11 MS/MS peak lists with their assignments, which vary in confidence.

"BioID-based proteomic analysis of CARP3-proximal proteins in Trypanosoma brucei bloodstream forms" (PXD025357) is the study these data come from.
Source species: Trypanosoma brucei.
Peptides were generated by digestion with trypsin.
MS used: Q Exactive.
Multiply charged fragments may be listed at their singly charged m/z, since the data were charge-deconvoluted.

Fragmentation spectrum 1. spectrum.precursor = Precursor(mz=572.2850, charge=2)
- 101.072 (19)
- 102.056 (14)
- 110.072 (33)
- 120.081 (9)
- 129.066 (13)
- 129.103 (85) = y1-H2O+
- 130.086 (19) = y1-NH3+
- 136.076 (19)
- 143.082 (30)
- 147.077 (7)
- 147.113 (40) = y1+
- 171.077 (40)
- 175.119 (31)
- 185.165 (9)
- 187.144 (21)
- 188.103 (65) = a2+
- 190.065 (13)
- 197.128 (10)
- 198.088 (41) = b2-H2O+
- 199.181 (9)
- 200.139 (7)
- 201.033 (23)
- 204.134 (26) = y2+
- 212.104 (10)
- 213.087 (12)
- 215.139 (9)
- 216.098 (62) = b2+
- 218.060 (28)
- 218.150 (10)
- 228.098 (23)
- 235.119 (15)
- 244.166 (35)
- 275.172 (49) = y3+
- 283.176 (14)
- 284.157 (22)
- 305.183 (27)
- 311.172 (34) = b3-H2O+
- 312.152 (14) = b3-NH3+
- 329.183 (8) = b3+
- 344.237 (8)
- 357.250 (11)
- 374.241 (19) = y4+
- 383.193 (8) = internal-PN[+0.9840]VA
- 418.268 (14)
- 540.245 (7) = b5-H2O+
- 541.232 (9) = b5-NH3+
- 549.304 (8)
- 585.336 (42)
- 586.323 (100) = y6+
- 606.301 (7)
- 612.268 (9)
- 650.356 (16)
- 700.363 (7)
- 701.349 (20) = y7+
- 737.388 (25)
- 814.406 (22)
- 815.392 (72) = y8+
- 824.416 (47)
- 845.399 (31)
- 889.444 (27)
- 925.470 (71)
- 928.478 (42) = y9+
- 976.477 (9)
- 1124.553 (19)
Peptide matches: {"NTINDPN[+0.9840]VAGK": "85%", "NTIN[+0.9840]DPNVAGK": "15%"}
The site of the modification is ambiguous.
Monoisotopic mass: 1142.5568 Da
Explained intensity: 45%
Observed mass: 1142.555 Da
Residues whose order the peaks leave open: N1-T2, P6-N7

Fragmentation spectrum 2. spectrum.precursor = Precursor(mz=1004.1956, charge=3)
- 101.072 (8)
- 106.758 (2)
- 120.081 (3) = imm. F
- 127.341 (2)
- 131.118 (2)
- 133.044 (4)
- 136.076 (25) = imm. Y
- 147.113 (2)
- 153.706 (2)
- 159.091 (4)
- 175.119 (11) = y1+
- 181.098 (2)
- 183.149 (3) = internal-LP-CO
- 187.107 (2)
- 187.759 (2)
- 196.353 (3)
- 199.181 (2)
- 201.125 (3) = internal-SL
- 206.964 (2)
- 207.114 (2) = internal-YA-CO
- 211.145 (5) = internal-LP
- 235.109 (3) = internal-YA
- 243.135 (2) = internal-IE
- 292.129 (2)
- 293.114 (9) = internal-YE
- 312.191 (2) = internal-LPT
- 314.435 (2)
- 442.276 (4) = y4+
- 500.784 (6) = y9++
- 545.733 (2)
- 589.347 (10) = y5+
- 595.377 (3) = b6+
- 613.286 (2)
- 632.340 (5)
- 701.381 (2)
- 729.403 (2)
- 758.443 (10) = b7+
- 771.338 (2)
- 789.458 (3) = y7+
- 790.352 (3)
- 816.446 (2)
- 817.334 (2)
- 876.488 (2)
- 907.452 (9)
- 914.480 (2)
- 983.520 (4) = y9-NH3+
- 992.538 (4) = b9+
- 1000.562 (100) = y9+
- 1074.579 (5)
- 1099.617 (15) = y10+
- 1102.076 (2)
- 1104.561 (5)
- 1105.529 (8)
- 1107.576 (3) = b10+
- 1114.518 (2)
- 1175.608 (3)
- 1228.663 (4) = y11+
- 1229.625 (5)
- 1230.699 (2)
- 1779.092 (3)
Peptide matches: {"LGLPTLYAYDPTIEAYEVPNSLFGPLR picked at isotope +1": "90%"}
Monoisotopic mass: 3008.5535 Da
Explained intensity: 67%
Observed mass: 3009.565 Da (M+1 peak)
Residues whose order the peaks leave open: L1-L6, A8-Y9, P11-Y16, P19-N20, S21-L22, G24-L26

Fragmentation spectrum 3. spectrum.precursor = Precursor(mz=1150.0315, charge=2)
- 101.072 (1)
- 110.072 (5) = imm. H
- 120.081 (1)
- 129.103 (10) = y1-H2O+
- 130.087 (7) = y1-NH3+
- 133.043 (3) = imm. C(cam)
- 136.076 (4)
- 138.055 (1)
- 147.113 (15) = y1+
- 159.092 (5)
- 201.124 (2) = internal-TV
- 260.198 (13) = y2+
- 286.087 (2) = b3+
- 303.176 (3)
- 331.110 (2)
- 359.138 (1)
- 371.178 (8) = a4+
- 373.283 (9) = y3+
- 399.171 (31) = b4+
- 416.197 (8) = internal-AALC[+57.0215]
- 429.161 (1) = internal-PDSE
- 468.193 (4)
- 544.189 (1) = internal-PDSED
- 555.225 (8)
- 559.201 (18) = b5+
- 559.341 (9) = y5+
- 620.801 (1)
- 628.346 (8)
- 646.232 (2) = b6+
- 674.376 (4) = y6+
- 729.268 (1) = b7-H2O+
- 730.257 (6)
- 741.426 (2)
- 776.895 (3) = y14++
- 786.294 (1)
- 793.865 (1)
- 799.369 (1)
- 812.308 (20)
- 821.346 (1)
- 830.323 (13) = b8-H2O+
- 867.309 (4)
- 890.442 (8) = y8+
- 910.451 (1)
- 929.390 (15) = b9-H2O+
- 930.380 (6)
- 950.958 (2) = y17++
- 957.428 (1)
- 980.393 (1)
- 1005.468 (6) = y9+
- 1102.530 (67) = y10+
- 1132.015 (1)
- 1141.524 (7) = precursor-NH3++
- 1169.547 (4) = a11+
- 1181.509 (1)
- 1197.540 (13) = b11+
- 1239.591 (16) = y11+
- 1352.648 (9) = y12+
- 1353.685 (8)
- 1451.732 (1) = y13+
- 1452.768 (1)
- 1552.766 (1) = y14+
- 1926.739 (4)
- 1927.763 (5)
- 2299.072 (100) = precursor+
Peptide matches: {"C[+39.9949]AALC[+57.0215]STTVLHPDSEDADLLK": "70%"}
Observed mass: 2298.048 Da

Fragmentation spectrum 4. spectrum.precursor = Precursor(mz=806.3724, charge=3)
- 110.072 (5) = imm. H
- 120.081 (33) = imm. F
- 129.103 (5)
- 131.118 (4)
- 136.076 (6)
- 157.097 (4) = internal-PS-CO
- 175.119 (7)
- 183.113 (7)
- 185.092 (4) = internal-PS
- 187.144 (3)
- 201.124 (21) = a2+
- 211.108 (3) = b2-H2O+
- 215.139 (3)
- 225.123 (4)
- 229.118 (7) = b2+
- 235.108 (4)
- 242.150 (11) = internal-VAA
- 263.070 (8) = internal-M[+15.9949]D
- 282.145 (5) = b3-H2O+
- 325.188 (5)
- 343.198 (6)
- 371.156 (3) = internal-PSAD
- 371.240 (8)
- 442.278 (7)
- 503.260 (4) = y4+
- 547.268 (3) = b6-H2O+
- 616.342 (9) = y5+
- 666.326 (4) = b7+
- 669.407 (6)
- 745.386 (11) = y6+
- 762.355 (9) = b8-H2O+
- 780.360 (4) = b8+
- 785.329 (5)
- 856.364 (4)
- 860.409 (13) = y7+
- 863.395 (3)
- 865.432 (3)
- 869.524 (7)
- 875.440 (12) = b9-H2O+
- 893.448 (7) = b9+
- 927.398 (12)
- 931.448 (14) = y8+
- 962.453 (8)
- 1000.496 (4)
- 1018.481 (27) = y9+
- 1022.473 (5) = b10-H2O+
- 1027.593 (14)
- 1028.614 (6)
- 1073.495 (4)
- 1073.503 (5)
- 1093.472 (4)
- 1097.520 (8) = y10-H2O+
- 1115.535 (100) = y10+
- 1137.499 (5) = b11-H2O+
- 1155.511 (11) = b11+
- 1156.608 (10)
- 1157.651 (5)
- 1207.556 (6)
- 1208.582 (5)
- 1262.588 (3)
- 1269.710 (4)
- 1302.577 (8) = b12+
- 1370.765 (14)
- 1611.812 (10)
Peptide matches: {"EVAAGHTNIM[+15.9949]DFPSADEIRVND": "99%"}
Monoisotopic mass: 2416.0965 Da
Explained intensity: 63%
Observed mass: 2416.095 Da
Residues whose order the peaks leave open: E1-V2, A3-T7, M10-D11, R19-D22

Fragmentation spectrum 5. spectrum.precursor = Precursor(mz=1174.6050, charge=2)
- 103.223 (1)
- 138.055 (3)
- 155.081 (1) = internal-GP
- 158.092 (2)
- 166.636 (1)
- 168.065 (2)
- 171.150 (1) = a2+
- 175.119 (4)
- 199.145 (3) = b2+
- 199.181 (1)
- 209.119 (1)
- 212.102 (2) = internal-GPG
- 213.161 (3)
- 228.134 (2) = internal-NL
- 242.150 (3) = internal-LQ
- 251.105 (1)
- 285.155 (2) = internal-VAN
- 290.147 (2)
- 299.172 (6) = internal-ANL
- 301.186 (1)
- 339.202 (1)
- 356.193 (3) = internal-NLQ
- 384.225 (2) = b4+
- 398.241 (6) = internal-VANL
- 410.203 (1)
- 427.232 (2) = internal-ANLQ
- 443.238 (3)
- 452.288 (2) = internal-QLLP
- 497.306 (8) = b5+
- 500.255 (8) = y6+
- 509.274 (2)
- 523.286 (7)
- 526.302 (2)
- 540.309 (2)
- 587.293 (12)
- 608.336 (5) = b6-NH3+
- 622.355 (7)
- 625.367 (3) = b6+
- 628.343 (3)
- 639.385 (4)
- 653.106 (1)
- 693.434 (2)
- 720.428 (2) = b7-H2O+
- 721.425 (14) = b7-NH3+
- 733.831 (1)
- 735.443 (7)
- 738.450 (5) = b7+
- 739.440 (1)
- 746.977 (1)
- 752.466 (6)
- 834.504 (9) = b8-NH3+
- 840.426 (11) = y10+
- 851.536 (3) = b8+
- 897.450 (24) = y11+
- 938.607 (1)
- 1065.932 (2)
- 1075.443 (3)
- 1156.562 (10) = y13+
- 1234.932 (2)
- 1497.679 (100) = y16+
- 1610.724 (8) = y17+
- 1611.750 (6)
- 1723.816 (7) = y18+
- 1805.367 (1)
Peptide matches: {"VVANLQLLPEDC[+57.0215]VGPGVSGPGGGK[+27.9949]": "20%", "VVANLQLLPEDC[+57.0215]VGPGVS[+27.9949]GPGGGK": "5%"}
The site of the modification is ambiguous.
Observed mass: 2347.195 Da

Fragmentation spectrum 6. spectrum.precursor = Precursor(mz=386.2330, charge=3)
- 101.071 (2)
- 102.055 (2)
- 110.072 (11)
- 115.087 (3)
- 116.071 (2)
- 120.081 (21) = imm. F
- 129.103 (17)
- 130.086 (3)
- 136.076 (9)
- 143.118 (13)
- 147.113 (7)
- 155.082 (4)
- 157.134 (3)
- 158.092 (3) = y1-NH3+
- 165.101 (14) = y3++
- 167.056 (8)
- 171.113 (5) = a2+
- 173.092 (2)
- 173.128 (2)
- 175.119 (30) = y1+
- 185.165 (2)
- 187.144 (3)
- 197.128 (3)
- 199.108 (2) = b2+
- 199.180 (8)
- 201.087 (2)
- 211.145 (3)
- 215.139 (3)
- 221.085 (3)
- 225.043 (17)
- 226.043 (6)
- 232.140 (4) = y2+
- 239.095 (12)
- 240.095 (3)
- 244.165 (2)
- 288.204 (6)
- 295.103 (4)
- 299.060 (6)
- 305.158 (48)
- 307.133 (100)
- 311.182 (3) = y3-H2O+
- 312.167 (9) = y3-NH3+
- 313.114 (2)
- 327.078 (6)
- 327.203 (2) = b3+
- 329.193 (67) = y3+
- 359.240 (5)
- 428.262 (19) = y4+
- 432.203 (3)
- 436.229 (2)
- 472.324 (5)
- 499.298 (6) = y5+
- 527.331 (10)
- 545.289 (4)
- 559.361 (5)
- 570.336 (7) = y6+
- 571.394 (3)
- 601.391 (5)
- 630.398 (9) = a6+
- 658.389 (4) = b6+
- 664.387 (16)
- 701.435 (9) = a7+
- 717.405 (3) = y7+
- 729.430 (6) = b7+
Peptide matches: {"PTKLFAAVPGR": "99%"}
Monoisotopic mass: 1155.6764 Da
Explained intensity: 36%
Observed mass: 1155.677 Da
Residues whose order the peaks leave open: P1-T2

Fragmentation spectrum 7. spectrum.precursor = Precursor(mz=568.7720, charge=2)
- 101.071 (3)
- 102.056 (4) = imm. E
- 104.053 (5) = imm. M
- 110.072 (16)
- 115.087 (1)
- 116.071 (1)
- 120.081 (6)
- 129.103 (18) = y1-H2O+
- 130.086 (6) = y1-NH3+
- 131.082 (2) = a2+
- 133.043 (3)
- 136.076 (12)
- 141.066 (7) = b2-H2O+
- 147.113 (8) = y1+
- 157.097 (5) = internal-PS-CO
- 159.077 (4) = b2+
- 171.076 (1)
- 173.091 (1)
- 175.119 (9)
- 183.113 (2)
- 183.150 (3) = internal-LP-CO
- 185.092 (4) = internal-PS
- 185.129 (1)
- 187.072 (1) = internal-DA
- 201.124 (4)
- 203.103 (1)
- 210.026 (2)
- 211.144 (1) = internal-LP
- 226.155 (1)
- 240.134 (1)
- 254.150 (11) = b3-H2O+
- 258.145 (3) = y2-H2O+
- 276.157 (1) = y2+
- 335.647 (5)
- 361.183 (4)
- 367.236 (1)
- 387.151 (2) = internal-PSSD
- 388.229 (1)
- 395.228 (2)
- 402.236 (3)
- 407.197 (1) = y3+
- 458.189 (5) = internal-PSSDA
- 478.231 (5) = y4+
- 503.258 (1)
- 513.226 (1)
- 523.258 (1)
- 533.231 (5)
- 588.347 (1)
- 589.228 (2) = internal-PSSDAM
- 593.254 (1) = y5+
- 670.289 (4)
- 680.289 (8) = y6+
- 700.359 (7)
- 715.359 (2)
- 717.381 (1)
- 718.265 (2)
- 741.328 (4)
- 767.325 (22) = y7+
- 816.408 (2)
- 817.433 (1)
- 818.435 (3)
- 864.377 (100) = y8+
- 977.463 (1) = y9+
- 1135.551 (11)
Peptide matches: {"GTLPSSDAMEK picked at isotope +1": "99%"}
Monoisotopic mass: 1134.5227 Da
Explained intensity: 64%
Observed mass: 1135.529 Da (M+1 peak)
Residues whose order the peaks leave open: G1-T2

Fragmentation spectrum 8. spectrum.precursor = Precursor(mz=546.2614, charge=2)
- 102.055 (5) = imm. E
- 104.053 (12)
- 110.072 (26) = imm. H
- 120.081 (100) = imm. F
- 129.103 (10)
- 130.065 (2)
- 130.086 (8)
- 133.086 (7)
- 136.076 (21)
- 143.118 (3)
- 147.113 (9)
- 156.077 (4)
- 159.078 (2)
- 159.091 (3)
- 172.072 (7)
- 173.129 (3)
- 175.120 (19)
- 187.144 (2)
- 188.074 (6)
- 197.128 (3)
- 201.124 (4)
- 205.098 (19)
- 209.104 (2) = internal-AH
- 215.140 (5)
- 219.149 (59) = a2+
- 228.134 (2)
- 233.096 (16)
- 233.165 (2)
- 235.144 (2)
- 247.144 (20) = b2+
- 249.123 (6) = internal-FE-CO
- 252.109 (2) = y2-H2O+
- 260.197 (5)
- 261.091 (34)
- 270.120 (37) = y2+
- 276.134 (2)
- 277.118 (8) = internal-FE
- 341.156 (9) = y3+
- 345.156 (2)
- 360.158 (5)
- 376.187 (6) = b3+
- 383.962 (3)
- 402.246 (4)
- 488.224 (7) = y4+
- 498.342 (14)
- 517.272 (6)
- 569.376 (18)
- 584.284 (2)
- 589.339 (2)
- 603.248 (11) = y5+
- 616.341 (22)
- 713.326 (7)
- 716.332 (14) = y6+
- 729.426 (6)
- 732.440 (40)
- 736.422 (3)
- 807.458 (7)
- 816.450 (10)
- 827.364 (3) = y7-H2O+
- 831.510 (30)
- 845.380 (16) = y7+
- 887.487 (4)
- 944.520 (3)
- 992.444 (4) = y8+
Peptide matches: {"VFEIDFAHN": "99%"}
Monoisotopic mass: 1090.5084 Da
Explained intensity: 45%
Observed mass: 1090.508 Da
Residues whose order the peaks leave open: H8-N9

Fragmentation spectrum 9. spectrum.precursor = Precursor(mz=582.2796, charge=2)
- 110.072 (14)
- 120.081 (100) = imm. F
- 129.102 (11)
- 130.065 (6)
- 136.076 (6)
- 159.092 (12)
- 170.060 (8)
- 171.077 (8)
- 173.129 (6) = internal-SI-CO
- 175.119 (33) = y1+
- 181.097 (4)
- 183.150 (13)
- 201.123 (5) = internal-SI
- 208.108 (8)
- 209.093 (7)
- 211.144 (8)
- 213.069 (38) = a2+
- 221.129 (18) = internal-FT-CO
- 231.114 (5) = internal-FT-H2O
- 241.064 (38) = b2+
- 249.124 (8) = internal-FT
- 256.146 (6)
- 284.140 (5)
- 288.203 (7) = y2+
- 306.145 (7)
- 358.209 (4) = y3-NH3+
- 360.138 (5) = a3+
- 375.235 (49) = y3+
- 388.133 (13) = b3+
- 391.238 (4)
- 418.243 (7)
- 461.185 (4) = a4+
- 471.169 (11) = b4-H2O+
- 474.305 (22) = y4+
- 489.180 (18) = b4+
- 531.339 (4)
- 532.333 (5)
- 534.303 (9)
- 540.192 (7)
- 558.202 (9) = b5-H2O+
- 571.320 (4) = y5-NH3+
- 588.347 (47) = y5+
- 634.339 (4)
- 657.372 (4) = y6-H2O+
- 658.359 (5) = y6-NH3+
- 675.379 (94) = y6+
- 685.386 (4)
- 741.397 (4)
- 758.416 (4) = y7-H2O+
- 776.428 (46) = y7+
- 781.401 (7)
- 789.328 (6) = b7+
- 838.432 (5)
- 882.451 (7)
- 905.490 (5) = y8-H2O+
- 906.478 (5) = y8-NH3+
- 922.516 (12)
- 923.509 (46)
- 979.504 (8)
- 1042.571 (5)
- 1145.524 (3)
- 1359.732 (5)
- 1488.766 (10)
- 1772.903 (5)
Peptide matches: {"C[+39.9949]PFTSNVSIR": "75%"}
Observed mass: 1162.545 Da

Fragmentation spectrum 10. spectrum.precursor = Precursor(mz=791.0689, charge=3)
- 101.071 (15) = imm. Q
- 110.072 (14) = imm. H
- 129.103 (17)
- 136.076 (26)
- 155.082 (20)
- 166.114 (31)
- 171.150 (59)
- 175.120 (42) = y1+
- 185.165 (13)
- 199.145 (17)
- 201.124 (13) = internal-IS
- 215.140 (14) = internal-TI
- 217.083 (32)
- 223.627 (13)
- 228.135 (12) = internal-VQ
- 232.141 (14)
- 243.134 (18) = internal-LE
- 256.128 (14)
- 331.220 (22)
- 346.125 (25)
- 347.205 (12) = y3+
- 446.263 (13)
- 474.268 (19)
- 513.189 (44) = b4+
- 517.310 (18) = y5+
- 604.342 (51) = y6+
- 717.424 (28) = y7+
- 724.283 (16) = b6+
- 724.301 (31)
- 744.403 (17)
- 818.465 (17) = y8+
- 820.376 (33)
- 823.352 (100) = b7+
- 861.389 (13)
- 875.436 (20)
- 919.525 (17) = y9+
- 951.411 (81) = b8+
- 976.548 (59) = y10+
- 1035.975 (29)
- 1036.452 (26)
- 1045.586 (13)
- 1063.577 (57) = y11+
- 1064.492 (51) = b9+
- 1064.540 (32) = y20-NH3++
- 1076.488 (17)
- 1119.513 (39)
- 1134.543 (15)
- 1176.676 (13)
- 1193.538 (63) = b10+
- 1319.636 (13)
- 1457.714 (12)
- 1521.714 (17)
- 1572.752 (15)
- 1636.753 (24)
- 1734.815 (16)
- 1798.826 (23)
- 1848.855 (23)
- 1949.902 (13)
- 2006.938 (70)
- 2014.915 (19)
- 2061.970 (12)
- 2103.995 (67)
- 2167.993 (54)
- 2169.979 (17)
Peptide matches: {"HSC[+57.0215]QPNVQLEISGTTISAVATR picked at isotope +2": "99%"}
Monoisotopic mass: 2368.1805 Da
Explained intensity: 44%
Observed mass: 2370.185 Da (M+2 peak)
Residues whose order the peaks leave open: H1-Q4, P5-N6, A18-V19, A20-T21

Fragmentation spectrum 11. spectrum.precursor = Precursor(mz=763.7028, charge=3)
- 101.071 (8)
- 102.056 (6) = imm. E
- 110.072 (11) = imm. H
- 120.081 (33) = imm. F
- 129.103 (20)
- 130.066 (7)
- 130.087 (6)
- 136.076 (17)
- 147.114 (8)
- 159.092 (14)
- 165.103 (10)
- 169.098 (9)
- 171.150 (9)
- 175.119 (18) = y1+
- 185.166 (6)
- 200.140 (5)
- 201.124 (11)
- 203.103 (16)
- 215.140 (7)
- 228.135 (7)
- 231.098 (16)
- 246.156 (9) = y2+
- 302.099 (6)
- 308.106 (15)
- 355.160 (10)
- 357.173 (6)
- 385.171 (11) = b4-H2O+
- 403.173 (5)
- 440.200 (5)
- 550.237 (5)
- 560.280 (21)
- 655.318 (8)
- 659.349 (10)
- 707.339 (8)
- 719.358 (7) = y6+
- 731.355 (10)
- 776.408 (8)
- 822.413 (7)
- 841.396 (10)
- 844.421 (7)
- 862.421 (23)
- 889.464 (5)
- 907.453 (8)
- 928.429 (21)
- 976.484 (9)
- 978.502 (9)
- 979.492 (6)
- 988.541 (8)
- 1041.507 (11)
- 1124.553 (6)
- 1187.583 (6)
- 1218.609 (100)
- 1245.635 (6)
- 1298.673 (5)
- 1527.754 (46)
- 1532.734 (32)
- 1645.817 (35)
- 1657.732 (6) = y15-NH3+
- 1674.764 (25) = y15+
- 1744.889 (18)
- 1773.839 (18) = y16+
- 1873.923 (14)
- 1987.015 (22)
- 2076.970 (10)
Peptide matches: {"SDLSLVFANTAANHEC[+57.0215]GLE[+14.0157]AR": "35%", "PGSQM[+15.9949]RPGSQMRPGSQMRGAR picked at isotope +1": "5%"}
The evidence is split between these peptides.
Observed mass: 2288.087 Da